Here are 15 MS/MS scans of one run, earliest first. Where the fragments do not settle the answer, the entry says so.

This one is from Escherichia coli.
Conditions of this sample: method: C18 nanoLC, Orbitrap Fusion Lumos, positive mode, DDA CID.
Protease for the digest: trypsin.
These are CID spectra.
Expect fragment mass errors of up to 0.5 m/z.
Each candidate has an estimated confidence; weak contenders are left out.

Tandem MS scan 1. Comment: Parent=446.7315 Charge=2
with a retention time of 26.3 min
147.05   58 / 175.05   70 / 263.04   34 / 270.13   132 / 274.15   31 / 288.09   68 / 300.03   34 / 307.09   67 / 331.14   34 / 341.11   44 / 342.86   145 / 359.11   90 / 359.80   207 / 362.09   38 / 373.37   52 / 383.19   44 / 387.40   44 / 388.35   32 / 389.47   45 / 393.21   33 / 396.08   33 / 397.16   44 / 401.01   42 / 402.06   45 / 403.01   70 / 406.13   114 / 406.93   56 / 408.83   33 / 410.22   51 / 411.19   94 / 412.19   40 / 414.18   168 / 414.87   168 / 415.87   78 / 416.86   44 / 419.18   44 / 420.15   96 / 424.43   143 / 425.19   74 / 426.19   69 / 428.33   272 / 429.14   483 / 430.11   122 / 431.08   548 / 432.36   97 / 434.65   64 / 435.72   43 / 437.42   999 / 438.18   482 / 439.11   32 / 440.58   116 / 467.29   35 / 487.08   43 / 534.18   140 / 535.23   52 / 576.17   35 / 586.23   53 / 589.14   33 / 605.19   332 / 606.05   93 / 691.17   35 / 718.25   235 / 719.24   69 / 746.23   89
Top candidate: SSLAQVC[+57.0215]K (confidence 99%)
Precursor mass error: +0.0 ppm; Bonds covered: 6 of 7; Species: Escherichia coli; Order taken from the database: none
Peak annotations: 307.09 -> y_2, 406.13 -> y_3, 534.18 -> y_4, 605.19 -> y_5, 718.25 -> y_6, 359.80 -> y_6 2+, 175.05 -> b_2, 288.09 -> b_3, 359.11 -> b_4, 487.08 -> b_5, 586.23 -> b_6, 746.23 -> b_7, 270.13 -> b_3-H2O, 341.11 -> b_4-H2O, 331.14 -> a_4, 437.42 -> parent-H2O 2+, 535.23 -> y_4 iso1, 606.05 -> y_5 iso1, 719.24 -> y_6 iso1

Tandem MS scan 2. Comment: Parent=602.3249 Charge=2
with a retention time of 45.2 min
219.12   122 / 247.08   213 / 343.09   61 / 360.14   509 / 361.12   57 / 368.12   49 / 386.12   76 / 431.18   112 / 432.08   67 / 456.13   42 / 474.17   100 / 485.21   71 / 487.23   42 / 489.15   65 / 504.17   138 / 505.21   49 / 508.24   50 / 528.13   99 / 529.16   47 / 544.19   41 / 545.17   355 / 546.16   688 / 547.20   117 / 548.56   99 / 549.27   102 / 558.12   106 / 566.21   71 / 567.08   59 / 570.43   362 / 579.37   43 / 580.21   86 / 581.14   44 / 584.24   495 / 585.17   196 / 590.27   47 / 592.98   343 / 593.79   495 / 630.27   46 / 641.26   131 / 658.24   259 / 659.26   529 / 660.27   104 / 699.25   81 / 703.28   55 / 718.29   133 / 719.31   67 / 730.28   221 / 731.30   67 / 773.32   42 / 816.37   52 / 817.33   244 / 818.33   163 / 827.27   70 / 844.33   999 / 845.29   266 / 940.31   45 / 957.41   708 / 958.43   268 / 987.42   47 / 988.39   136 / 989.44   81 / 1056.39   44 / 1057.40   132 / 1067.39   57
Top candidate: M[+15.9949]VINALNAN[+0.9840]VK (confidence 75%) / M[+15.9949]VINALN[+0.9840]ANVK (confidence 20%)
The site of the modification is ambiguous.
Species: Escherichia coli
Peak annotations, assuming the first: 361.12 -> y_3, 546.16 -> y_5, 659.26 -> y_6, 730.28 -> y_7, 844.33 -> y_8, 957.41 -> y_9, 247.08 -> b_2, 360.14 -> b_3, 474.17 -> b_4, 545.17 -> b_5, 658.24 -> b_6, 1057.40 -> b_10, 827.27 -> y_8-NH3, 456.13 -> b_4-H2O, 641.26 -> b_6-NH3, 219.12 -> a_2, 630.27 -> a_6, 528.13 -> b_5-NH3 or y_5-H2O, 592.98 -> parent-H2O 2+, 547.20 -> y_5 iso1, 660.27 -> y_6 iso1, 731.30 -> y_7 iso1, 845.29 -> y_8 iso1

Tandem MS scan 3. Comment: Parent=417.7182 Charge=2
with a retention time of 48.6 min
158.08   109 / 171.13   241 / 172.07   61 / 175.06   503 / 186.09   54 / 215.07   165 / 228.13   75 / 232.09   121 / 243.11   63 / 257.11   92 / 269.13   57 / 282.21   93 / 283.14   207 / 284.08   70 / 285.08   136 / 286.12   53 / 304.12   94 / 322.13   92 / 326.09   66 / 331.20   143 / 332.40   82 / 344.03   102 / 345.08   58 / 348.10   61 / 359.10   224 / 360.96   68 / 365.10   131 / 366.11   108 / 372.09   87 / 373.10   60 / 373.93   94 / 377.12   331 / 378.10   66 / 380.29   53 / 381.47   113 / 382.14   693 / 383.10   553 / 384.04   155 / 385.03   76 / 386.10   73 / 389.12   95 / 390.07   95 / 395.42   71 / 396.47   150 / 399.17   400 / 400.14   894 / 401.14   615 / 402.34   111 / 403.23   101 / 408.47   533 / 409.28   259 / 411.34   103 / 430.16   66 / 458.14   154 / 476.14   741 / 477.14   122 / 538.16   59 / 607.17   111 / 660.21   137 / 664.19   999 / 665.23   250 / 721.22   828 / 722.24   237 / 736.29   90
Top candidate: LGGMVW[+15.9949]R (confidence 90%)
Precursor mass error: +0.1 ppm; Bonds covered: 6 of 6; Species: Escherichia coli; Order taken from the database: none
Peak annotations: 175.06 -> y_1, 377.12 -> y_2, 476.14 -> y_3, 607.17 -> y_4, 304.12 -> y_4 2+, 664.19 -> y_5, 721.22 -> y_6, 171.13 -> b_2, 228.13 -> b_3, 660.21 -> b_6, 430.16 -> a_5, 359.10 -> b_4 or y_2-H2O, 458.14 -> b_5 or y_3-H2O, 408.47 -> parent-H2O 2+, 378.10 -> y_2 iso1, 477.14 -> y_3 iso1, 665.23 -> y_5 iso1, 722.24 -> y_6 iso1

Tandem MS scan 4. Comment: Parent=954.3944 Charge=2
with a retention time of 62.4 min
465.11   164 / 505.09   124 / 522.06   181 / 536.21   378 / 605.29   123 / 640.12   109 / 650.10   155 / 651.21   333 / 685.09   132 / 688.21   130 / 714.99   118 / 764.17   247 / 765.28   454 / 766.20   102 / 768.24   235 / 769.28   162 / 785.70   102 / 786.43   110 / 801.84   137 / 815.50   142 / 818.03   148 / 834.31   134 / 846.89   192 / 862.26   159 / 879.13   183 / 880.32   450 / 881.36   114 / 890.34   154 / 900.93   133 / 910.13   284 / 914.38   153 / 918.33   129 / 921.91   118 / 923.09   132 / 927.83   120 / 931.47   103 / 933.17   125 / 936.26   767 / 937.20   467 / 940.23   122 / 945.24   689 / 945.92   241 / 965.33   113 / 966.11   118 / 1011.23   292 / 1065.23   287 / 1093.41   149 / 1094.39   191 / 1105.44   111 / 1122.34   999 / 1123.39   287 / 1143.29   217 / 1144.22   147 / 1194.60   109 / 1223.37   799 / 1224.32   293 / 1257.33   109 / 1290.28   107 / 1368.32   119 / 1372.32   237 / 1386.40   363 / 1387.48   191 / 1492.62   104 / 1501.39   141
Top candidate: WGYDYTGNADNN[+0.9840]ANFGK (confidence 85%) / WGYDYTGNADN[+0.9840]NANFGK (confidence 5%)
The site of the modification is ambiguous.
Precursor mass error: -0.8 ppm; Bonds covered: 10 of 16; Species: Escherichia coli; Order taken from the database: W1-Y3, N8-A9, N14-K17
Peak annotations, assuming the first: 465.11 -> y_4, 536.21 -> y_5, 651.21 -> y_6, 765.28 -> y_7, 880.32 -> y_8, 1065.23 -> y_10, 1122.34 -> y_11, 1223.37 -> y_12, 1386.40 -> y_13, 1501.39 -> y_14, 522.06 -> b_4, 685.09 -> b_5, 786.43 -> b_6, 1143.29 -> b_10, 1257.33 -> b_11, 1372.32 -> b_12, 862.26 -> y_8-H2O, 768.24 -> b_6-H2O, 940.23 -> b_8-NH3, 1011.23 -> b_9-NH3, 945.24 -> parent-H2O 2+, 766.20 -> y_7 iso1, 881.36 -> y_8 iso1, 1123.39 -> y_11 iso1, 1144.22 -> b_10 iso1, 1224.32 -> y_12 iso1, 1387.48 -> y_13 iso1

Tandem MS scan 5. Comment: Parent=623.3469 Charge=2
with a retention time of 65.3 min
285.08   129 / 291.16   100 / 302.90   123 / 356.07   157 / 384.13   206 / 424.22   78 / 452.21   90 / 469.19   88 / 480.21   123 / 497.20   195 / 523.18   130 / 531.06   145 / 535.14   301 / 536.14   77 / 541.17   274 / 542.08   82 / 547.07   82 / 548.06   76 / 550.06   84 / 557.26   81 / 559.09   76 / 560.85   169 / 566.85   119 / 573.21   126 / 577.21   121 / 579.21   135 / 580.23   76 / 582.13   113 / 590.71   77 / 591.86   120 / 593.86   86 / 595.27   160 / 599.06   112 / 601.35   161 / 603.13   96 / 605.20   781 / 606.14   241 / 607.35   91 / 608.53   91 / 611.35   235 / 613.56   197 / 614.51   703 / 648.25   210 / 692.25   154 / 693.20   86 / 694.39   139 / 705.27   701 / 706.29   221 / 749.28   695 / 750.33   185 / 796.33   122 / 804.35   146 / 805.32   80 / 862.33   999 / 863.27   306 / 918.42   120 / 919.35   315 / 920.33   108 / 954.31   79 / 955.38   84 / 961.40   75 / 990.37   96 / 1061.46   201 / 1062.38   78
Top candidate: LGNVITLC[+57.0215]VEK (confidence 99%)
Precursor mass error: -0.5 ppm; Bonds covered: 6 of 10; Species: Escherichia coli; Order taken from the database: G2-N3, C8-K11
Peak annotations: 535.14 -> y_4, 648.25 -> y_5, 749.28 -> y_6, 862.33 -> y_7, 961.40 -> y_8, 566.85 -> y_10 2+, 285.08 -> b_3, 384.13 -> b_4, 497.20 -> b_5, 480.21 -> b_5-NH3, 694.39 -> b_7-NH3, 356.07 -> a_4, 469.19 -> a_5, 614.51 -> parent-H2O 2+, 536.14 -> y_4 iso1, 750.33 -> y_6 iso1, 863.27 -> y_7 iso1

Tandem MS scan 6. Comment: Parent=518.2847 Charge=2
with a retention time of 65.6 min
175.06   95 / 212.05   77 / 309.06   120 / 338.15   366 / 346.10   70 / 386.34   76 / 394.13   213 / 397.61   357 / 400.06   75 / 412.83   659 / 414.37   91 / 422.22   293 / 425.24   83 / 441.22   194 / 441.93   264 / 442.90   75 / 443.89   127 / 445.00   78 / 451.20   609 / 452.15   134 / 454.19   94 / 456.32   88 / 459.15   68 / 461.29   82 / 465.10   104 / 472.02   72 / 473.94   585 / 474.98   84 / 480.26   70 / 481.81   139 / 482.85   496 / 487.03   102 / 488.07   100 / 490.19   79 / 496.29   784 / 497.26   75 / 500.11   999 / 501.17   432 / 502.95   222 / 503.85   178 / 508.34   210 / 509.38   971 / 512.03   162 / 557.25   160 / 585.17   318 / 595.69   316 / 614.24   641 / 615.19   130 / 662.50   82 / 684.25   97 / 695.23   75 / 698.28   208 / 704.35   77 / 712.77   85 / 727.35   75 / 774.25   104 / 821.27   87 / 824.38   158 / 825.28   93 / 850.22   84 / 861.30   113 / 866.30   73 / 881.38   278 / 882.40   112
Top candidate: [+26.0157]-AGGPLYLYR (confidence 85%)
Precursor mass error: -0.1 ppm; Bonds covered: 7 of 8; Species: Escherichia coli; Order taken from the database: A1-G2
Peak annotations: 175.06 -> y_1, 338.15 -> y_2, 451.20 -> y_3, 614.24 -> y_4, 727.35 -> y_5, 824.38 -> y_6, 412.83 -> y_6 2+, 881.38 -> y_7, 441.22 -> y_7 2+, 212.05 -> b_3, 309.06 -> b_4, 422.22 -> b_5, 585.17 -> b_6, 698.28 -> b_7, 861.30 -> b_8, 394.13 -> a_5, 557.25 -> a_6, 509.38 -> parent-H2O 2+, 452.15 -> y_3 iso1, 615.19 -> y_4 iso1, 825.28 -> y_6 iso1, 882.40 -> y_7 iso1

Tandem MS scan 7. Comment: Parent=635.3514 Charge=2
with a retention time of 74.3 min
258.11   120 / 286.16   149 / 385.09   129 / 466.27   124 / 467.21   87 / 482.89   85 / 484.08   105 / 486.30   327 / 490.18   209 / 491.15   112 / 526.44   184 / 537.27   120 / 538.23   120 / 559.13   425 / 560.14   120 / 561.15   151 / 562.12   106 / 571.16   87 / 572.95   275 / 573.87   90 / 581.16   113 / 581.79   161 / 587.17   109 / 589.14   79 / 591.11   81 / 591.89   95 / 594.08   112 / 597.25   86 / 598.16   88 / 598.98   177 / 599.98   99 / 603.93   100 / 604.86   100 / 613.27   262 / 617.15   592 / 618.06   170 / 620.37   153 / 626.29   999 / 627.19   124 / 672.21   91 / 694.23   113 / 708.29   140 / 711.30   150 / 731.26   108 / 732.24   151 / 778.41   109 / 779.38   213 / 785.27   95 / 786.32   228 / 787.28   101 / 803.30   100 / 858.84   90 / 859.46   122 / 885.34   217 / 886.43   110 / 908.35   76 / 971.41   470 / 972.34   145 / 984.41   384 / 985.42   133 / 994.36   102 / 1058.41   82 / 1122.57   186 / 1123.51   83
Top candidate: WVVVNLPADTR (confidence 99%)
Precursor mass error: +0.4 ppm; Bonds covered: 6 of 10; Species: Escherichia coli; Order taken from the database: W1-V2, P7-D9, T10-R11
Peak annotations: 559.13 -> y_5, 672.21 -> y_6, 786.32 -> y_7, 885.34 -> y_8, 984.41 -> y_9, 286.16 -> b_2, 385.09 -> b_3, 598.16 -> b_5, 711.30 -> b_6, 994.36 -> b_9, 466.27 -> b_4-H2O, 581.16 -> b_5-NH3, 258.11 -> a_2 or y_2-H2O, 626.29 -> parent-H2O 2+, 560.14 -> y_5 iso1, 787.28 -> y_7 iso1, 886.43 -> y_8 iso1, 985.42 -> y_9 iso1

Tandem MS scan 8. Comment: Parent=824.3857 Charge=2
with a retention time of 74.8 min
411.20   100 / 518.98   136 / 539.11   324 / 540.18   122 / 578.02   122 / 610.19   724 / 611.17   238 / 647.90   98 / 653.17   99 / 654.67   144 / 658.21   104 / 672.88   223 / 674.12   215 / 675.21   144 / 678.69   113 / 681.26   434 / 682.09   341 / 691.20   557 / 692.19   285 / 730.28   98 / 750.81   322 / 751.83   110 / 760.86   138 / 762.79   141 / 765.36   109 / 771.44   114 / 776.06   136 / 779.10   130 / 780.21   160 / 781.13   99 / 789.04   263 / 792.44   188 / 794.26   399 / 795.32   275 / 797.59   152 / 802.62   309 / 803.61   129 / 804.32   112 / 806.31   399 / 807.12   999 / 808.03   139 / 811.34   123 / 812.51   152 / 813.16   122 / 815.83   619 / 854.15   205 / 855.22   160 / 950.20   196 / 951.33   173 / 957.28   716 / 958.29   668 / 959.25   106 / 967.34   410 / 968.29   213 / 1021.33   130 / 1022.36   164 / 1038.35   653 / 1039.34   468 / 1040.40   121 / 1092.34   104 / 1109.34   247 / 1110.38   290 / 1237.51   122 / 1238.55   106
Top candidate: YDANNIYLAAQYTQ (confidence 99%)
Precursor mass error: -0.5 ppm; Bonds covered: 7 of 13; Species: Escherichia coli; Order taken from the database: Y1-N5, Y12-Q14
Peak annotations: 411.20 -> y_3, 539.11 -> y_4, 610.19 -> y_5, 681.26 -> y_6, 794.26 -> y_7, 957.28 -> y_8, 578.02 -> b_5, 691.20 -> b_6, 854.15 -> b_7, 967.34 -> b_8, 1038.35 -> b_9, 1109.34 -> b_10, 1237.51 -> b_11, 1021.33 -> b_9-NH3, 1092.34 -> b_10-NH3, 540.18 -> y_4 iso1, 611.17 -> y_5 iso1, 692.19 -> b_6 iso1, 968.29 -> b_8 iso1, 1039.34 -> b_9 iso1, 1238.55 -> b_11 iso1

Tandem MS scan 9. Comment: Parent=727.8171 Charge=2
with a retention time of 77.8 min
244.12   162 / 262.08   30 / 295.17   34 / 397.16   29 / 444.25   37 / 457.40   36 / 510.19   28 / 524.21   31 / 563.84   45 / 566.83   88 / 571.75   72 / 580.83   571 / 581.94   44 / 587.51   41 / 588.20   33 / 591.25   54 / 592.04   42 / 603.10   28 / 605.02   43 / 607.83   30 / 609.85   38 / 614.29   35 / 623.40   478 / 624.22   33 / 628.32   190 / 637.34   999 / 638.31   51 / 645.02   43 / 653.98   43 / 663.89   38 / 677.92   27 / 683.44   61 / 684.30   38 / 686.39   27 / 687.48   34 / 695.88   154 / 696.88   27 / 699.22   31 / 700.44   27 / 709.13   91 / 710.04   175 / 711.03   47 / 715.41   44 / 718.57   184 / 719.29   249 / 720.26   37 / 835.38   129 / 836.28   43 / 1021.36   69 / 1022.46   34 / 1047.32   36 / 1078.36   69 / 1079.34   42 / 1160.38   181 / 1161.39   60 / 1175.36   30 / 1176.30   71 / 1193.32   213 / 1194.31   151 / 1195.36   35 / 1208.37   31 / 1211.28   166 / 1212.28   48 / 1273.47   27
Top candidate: M[+15.9949]NN[+0.9840]GWDEFSIPK (confidence 95%)
Precursor mass error: +0.9 ppm; Bonds covered: 7 of 11; Species: Escherichia coli; Order taken from the database: M1-N2, D6-E7, S9-I10, P11-K12
Peak annotations: 244.12 -> y_2, 444.25 -> y_4, 591.25 -> y_5, 835.38 -> y_7, 1021.36 -> y_8, 1078.36 -> y_9, 262.08 -> b_2, 1211.28 -> b_10, 1175.36 -> y_10-H2O, 1176.30 -> y_10-NH3, 603.10 -> b_5-NH3, 1193.32 -> y_10 or b_10-H2O, 718.57 -> parent-H2O 2+, 836.28 -> y_7 iso1, 1022.46 -> y_8 iso1, 1079.34 -> y_9 iso1, 1212.28 -> b_10 iso1

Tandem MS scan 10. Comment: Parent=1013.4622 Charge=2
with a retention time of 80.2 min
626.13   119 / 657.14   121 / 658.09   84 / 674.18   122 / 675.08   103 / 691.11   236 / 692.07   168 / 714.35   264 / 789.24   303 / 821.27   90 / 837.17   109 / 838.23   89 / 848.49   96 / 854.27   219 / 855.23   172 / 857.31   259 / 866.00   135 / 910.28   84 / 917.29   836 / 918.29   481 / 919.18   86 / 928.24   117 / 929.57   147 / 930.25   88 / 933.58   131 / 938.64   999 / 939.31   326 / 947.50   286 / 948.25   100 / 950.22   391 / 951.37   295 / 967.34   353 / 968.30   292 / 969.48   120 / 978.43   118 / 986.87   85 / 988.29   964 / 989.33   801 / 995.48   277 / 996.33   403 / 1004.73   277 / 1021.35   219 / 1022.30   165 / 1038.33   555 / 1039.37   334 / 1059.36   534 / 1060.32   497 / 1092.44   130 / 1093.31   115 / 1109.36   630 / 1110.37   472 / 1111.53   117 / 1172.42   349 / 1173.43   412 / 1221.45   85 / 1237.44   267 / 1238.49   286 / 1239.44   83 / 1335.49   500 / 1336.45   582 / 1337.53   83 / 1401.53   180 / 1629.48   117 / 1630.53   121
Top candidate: YDANNIYLAAQYTQTYN (confidence 99%)
Precursor mass error: -0.9 ppm; Bonds covered: 7 of 16; Species: Escherichia coli; Order taken from the database: Y1-I6, T13-N17
Peak annotations: 626.13 -> y_5, 789.24 -> y_6, 917.29 -> y_7, 988.29 -> y_8, 1059.36 -> y_9, 1172.42 -> y_10, 1335.49 -> y_11, 691.11 -> b_6, 854.27 -> b_7, 967.34 -> b_8, 1038.33 -> b_9, 1109.36 -> b_10, 1237.44 -> b_11, 674.18 -> b_6-NH3, 837.17 -> b_7-NH3, 1021.35 -> b_9-NH3, 1092.44 -> b_10-NH3, 918.29 -> y_7 iso1, 1022.30 -> b_9-NH3 iso1, 1039.37 -> b_9 iso1, 1110.37 -> b_10 iso1

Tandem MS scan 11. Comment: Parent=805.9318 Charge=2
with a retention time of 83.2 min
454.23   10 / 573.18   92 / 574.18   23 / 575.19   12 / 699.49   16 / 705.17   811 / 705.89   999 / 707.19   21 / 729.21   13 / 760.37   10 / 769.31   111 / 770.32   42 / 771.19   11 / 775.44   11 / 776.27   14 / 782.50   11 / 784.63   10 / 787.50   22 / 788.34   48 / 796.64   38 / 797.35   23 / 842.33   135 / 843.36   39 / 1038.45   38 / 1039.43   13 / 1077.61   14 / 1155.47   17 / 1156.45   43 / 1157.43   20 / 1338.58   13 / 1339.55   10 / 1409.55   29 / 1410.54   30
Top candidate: [+26.0157]-LLTTC[+57.0215]NIPVPSDVR (confidence 40%)
Peak annotations: 573.18 -> y_5, 769.31 -> y_7, 1156.45 -> y_10, 729.21 -> b_6, 842.33 -> b_7, 1038.45 -> b_9, 574.18 -> y_5 iso1, 770.32 -> y_7 iso1, 843.36 -> b_7 iso1, 1039.43 -> b_9 iso1, 1157.43 -> y_10 iso1

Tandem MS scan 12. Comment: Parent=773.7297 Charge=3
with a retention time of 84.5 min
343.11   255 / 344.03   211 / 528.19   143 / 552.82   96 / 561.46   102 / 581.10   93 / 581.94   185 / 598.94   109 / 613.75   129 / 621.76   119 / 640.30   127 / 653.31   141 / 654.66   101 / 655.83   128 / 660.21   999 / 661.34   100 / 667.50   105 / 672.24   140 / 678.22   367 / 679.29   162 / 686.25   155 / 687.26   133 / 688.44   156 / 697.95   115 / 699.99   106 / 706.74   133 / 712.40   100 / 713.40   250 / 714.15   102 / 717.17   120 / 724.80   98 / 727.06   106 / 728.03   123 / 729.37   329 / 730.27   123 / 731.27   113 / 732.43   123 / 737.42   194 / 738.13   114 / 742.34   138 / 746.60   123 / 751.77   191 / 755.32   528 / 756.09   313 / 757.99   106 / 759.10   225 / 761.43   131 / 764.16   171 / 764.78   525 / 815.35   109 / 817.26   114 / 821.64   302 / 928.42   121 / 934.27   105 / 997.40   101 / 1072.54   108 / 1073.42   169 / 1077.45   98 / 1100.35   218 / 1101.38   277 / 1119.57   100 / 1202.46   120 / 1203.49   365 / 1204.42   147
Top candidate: QVAAALVQAGNVAEGYVN[+0.9840]GM[+15.9949]LAR (confidence 30%)
Peak annotations: 678.22 -> y_6, 997.40 -> y_9, 653.31 -> b_7, 821.64 -> b_17 2+, 660.21 -> y_6-H2O, 661.34 -> y_6-H2O iso1, 679.29 -> y_6 iso1

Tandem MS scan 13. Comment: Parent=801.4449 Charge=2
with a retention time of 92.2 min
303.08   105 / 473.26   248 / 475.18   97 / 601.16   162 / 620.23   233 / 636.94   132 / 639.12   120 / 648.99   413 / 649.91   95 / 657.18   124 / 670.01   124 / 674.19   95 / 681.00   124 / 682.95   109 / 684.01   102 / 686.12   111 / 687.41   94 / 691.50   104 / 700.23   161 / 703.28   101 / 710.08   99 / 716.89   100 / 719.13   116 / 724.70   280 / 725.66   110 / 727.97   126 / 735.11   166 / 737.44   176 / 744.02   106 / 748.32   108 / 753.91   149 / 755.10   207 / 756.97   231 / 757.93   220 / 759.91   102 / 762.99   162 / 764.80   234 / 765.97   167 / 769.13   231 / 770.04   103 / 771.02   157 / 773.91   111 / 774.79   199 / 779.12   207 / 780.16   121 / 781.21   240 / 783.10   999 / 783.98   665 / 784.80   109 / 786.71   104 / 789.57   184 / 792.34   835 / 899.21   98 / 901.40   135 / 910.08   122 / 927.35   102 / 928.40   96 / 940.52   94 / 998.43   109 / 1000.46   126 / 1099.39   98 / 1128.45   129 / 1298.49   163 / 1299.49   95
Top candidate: AFAVAIEQAVQAVQR picked at isotope +1 (confidence 99%)
Bonds covered: 5 of 14; Species: Escherichia coli; Order taken from the database: A1-E7, Q8-A9, A12-V13, Q14-R15
Peak annotations: 303.08 -> y_2, 473.26 -> y_4, 601.16 -> y_5, 700.23 -> y_6, 899.21 -> y_8, 901.40 -> b_9, 1000.46 -> b_10, 1128.45 -> b_11, 1298.49 -> b_13, 1299.49 -> b_13 iso1

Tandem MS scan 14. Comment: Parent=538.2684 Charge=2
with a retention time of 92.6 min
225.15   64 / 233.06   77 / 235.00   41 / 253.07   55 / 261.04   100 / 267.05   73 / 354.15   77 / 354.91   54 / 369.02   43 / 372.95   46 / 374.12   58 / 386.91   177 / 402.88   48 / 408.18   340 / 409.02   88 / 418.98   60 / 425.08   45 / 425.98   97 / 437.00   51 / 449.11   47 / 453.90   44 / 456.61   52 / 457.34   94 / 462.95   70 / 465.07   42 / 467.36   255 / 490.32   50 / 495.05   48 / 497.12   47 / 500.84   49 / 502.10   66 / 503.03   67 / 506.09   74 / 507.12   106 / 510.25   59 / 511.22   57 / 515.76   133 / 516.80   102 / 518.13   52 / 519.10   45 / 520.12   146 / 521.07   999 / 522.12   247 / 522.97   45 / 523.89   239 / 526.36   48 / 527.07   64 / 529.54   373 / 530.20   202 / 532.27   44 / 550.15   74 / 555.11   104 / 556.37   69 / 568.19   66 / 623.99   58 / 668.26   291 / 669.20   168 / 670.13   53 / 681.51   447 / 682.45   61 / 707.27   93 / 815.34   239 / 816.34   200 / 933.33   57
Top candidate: M[+31.9898]PFFFNLK (confidence 90%)
Precursor mass error: +1.3 ppm; Bonds covered: 4 of 7; Species: Escherichia coli; Order taken from the database: M1-P2, N6-K8
Peak annotations: 374.12 -> y_3, 521.07 -> y_4, 668.26 -> y_5, 815.34 -> y_6, 261.04 -> b_2, 555.11 -> b_4, 233.06 -> a_2, 408.18 -> y_6 2+ or b_3, 529.54 -> parent-H2O 2+, 530.20 -> parent-NH3 2+, 522.12 -> y_4 iso1, 669.20 -> y_5 iso1

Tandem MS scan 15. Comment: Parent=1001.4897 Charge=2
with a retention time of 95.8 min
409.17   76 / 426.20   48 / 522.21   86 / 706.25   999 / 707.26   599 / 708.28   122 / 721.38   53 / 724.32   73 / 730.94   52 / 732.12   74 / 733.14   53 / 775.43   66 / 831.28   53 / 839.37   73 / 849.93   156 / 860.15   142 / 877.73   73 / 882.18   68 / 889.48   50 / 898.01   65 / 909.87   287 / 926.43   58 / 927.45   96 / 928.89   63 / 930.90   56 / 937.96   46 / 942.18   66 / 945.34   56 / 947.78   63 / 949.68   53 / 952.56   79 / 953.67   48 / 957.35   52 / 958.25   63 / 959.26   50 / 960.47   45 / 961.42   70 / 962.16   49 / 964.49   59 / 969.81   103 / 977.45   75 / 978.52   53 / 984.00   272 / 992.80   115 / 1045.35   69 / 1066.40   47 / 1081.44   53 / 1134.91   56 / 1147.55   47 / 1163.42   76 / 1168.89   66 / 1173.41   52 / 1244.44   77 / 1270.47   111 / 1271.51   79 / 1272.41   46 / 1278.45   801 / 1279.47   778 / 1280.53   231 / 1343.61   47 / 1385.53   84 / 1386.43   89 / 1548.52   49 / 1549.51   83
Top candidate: LAVGLYDGM[+15.9949]NLDW[+15.9949]LAYR (confidence 90%)
Precursor mass error: -0.9 ppm; Bonds covered: 12 of 16; Species: Escherichia coli; Order taken from the database: L1-A2, G8-M9, A15-R17
Peak annotations: 409.17 -> y_3, 522.21 -> y_4, 724.32 -> y_5, 839.37 -> y_6, 952.56 -> y_7, 1066.40 -> y_8, 1270.47 -> y_10, 1385.53 -> y_11, 1548.52 -> y_12, 831.28 -> y_13 2+, 860.15 -> y_14 2+, 909.87 -> y_15 2+, 732.12 -> b_7, 1163.42 -> b_11, 1278.45 -> b_12, 706.25 -> y_5-H2O, 426.20 -> a_5, 707.26 -> y_5-H2O iso1, 953.67 -> y_7 iso1, 1271.51 -> y_10 iso1, 1279.47 -> b_12 iso1, 1386.43 -> y_11 iso1